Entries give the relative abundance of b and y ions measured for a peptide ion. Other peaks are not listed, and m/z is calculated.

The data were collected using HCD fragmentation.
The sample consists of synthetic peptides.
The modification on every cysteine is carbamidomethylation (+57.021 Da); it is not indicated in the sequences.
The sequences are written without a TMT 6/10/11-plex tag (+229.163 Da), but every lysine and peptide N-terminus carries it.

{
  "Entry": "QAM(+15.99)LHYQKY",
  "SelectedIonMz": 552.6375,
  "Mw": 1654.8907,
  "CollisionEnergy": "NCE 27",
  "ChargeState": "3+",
  "mass_to_charge": [182.081,413.726,415.734,429.266,484.264,495.257,539.339,559.287,576.301,667.398,689.385,826.444,830.461,967.520],
  "abundance": [12,49,8,4,21,23,38,20,14,68,29,9,100,7],
  "ion": ["y1","b5 2+","y4 2+","b2","y5 2+","b6 2+","y2","b7 2+","b3","y3","b4","b5","y4","y5"]
}

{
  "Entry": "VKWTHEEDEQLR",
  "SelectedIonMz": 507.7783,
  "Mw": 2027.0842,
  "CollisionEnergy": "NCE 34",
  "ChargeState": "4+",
  "mass_to_charge": [175.119,288.203,329.239,343.752,370.899,413.913,416.262,436.792,456.927,487.315,495.270,528.241,538.284,545.304,555.845,567.292,580.970,618.665,620.366,660.331,742.401,789.374,806.922,870.951,918.416,1055.475],
  "abundance": [20,10,2,12,28,46,15,20,26,100,31,6,7,19,39,1,3,3,4,20,2,20,2,1,15,1],
  "ion": ["y1","y2","b1","b2 2+","b5 3+","b6 3+","y3","b3 2+","b7 3+","b4 2+","b8 3+","y8 2+","b9 3+","y4","b5 2+","y11 3+","b10 3+","b11 3+","b6 2+","y5","b8 2+","y6","b9 2+","b10 2+","y7","y8"]
}

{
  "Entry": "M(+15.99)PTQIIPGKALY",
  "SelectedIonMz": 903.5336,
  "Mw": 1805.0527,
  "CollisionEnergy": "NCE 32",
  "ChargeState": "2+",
  "mass_to_charge": [377.206,575.306,703.365,715.434,720.936,723.460,756.455,780.482,812.997,816.449,877.534,929.533,990.619,1103.703,1231.761,1332.809,1429.862],
  "abundance": [30,2,6,3,6,3,9,6,10,9,100,12,18,5,5,2,23],
  "ion": ["b1","b3","b4","y11 2+","b9 2+","y4","b10 2+","y5","b11 2+","b5","y6","b6","y7","y8","y9","y10","y11"]
}

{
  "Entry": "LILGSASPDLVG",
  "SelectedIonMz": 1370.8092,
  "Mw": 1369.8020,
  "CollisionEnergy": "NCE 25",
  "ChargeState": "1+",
  "mass_to_charge": [343.254,456.338,500.271,569.422,587.304,626.444,713.476,784.513,802.394,871.545,915.478,1028.562,1083.625,1196.709,1295.777],
  "abundance": [7,16,5,28,2,12,18,41,2,100,5,4,37,29,62],
  "ion": ["b1","b2","y5","b3","y6","b4","b5","b6","y9","b7","y10","y11","b9","b10","b11"]
}

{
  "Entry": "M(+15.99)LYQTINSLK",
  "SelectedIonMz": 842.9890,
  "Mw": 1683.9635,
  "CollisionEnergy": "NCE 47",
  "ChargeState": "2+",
  "mass_to_charge": [376.276,377.206,489.360,490.290,576.392,653.353,690.435,781.412,803.519,904.567,1032.625,1195.688],
  "abundance": [100,43,30,11,30,5,37,3,19,12,3,3],
  "ion": ["y1","b1","y2","b2","y3","b3","y4","b4","y5","y6","y7","y8"]
}

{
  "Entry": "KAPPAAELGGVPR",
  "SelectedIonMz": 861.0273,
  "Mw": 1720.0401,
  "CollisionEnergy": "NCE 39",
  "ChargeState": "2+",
  "mass_to_charge": [175.119,272.172,371.240,428.262,485.283,497.826,532.298,562.347,587.428,598.367,618.889,647.400,658.465,675.911,725.445,727.410,755.518,798.447,869.484,923.608,966.537,994.645,1063.589,1123.688,1134.627,1293.793,1350.815,1449.883],
  "abundance": [30,28,4,4,9,13,2,51,100,38,16,29,49,51,10,3,2,6,4,4,11,4,58,9,30,3,7,3],
  "ion": ["y1","y2","y3","y4","y5","b6 2+","y11 2+","b7 2+","b1","y6","b8 2+","b9 2+","b2","b10 2+","b11 2+","y7","b3","y8","y9","b5","y10","b6","y11","b7","y12","b9","b10","b11"]
}

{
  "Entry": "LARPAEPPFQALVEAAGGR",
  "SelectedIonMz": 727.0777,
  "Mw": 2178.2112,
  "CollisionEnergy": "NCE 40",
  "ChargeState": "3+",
  "mass_to_charge": [175.119,232.140,285.700,289.162,334.226,343.254,360.199,369.745,414.291,431.236,434.266,482.793,531.319,560.279,570.393,604.853,608.328,656.854,659.347,668.882,704.401,738.482,760.943,772.431,810.477,843.468,867.525,874.998,883.471,910.517,918.989,964.578,971.527,1118.595,1208.699,1215.648,1312.701,1336.757,1407.795,1609.833],
  "abundance": [31,4,18,11,4,29,19,11,13,73,92,80,37,49,8,38,3,28,61,100,92,5,48,52,13,67,45,15,5,6,6,6,37,30,12,42,80,4,4,17],
  "ion": ["y1","y2","b3 2+","y3","b4 2+","b1","y4","b5 2+","b2","y5","b6 2+","b7 2+","b8 2+","y6","b3","b9 2+","y12 2+","y13 2+","y7","b10 2+","b11 2+","b5","b12 2+","y8","b13 2+","y9","b6","b14 2+","y17 2+","b15 2+","y18 2+","b7","y10","y11","b9","y12","y13","b10","b11","y16"]
}

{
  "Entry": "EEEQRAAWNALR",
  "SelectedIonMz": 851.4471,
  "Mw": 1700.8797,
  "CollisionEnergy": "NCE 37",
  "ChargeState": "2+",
  "mass_to_charge": [175.119,288.203,359.213,473.283,488.255,543.302,607.823,615.309,617.298,659.362,672.331,707.849,730.399,745.357,764.391,801.437,901.458,1043.532,1085.596,1229.611,1343.654,1414.691,1527.775],
  "abundance": [100,8,21,7,25,43,28,4,38,10,96,46,18,15,52,47,14,10,12,10,20,21,74],
  "ion": ["y1","y2","b1","y4","b2","y9 2+","y10 2+","b8 2+","b3","y5","b9 2+","b10 2+","y6","b4","b11 2+","y7","b5","b7","y9","b8","b9","b10","b11"]
}

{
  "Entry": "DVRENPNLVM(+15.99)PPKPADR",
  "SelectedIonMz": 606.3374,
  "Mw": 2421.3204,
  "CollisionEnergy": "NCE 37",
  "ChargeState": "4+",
  "mass_to_charge": [175.119,300.687,345.197,365.208,422.230,444.266,456.777,458.236,505.303,527.778,578.821,584.320,628.355,633.854,655.705,684.897,693.384,707.372,729.409,750.077,912.546,1009.599],
  "abundance": [100,10,70,10,30,10,15,30,75,65,15,75,15,55,10,5,25,10,30,10,5,10],
  "ion": ["y1","b3 2+","b1","b4 2+","b5 2+","b2","y6 2+","y4","y7 2+","b7 2+","y8 2+","b8 2+","y9 2+","b9 2+","b13 3+","y10 2+","y16 3+","b10 2+","b4","b16 3+","y6","y7"]
}